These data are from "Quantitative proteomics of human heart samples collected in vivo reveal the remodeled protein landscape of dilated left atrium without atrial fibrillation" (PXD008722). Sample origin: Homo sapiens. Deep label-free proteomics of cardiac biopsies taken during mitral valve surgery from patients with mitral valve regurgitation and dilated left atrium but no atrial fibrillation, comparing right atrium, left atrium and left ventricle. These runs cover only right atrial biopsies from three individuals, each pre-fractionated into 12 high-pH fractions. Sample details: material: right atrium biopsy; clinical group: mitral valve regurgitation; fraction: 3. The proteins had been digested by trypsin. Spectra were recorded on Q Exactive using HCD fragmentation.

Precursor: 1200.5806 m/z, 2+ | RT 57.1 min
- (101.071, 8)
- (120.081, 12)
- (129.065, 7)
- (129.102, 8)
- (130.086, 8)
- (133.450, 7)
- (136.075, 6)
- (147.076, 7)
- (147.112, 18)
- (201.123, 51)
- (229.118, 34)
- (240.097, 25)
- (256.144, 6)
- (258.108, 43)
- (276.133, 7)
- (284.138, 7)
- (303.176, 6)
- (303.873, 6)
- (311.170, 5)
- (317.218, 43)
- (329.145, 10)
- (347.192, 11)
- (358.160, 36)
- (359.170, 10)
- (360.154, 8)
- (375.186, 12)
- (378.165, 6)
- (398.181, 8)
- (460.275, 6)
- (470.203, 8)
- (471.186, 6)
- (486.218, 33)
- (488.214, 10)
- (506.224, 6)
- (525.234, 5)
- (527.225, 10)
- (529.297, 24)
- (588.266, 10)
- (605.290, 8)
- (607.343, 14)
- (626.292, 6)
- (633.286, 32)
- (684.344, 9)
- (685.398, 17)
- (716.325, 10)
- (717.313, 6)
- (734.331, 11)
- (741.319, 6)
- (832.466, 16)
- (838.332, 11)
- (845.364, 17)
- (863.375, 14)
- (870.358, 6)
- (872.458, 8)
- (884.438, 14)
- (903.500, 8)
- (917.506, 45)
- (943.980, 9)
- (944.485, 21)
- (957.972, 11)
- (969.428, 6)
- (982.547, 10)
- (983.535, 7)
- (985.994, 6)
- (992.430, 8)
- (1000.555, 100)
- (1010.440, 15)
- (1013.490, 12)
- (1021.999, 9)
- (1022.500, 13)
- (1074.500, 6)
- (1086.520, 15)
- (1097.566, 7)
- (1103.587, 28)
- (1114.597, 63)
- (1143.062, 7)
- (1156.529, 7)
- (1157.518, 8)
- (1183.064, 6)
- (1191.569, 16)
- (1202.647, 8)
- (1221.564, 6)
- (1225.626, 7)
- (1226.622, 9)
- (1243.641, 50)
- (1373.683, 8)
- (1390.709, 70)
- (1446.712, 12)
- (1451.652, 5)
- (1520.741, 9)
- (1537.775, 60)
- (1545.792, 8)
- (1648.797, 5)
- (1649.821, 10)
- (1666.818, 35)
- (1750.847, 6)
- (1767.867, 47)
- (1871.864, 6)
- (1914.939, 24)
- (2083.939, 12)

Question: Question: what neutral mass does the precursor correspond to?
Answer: Computed: 2399.147 Da. Method: (m/z − 1.00728) × 2.

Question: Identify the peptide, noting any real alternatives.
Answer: DIEQFTEFFENPAFRPDGLK
Conf.: 0.99
Other possibilities: -

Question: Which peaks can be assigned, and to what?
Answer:
ion	m/z
y9	1000.555
y12	1390.709
y10	1114.597
y13	1537.775
a2	201.123
y11	1243.641
y15	1767.867
internal-EQ	258.108
y3	317.218
b3	358.160
y14	1666.818
b2	229.118
b4	486.218
b5	633.286
internal-EQ-H2O	240.097
y5	529.297
y16	1914.939
y1	147.112
b7-H2O	845.364
y6	685.398
precursor-H2O^2+	1191.569
y7	832.466
b8	1010.440
y18^2+	1086.520
b7	863.375
y15^2+	884.438
y17^2+ M+1	1022.500
y17-NH3^2+	1013.490
immonium F	120.081
b17	2083.939
b6	734.331
y16^2+	957.972
internal-FENP	488.214
y9-H2O	982.547
b6-H2O	716.325
y17^2+	1021.999
internal-PAFRPD	684.344
y13-NH3	1520.741
y11-NH3	1226.622
y8	903.500
a5	605.290
y1-H2O	129.102
b8-H2O	992.430
y12-NH3	1373.683
immonium Q	101.071
internal-FTE-H2O	360.154
y1-NH3	130.086
b9	1157.518
y10-NH3	1097.566
y9-NH3	983.535
y19^2+	1143.062
internal-QF	276.133
y11-H2O	1225.626
internal-EQFT	506.224
internal-FTE	378.165
y15-NH3	1750.847
b6-NH3	717.313
b15	1871.864
y14-H2O	1648.797
internal-FTEF	525.234

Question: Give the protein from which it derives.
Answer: Elongator complex protein 3 (ELP3, Q9H9T3), residues 297 to 316.

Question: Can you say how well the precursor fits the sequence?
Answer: m/z (calc) = 1200.5790; error = +1.4 ppm.

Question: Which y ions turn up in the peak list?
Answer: y1, y3, y5, y6, y7, y8, y9, y10, y11, y12, y13, y14, y15, y16, y17, y18 and y19.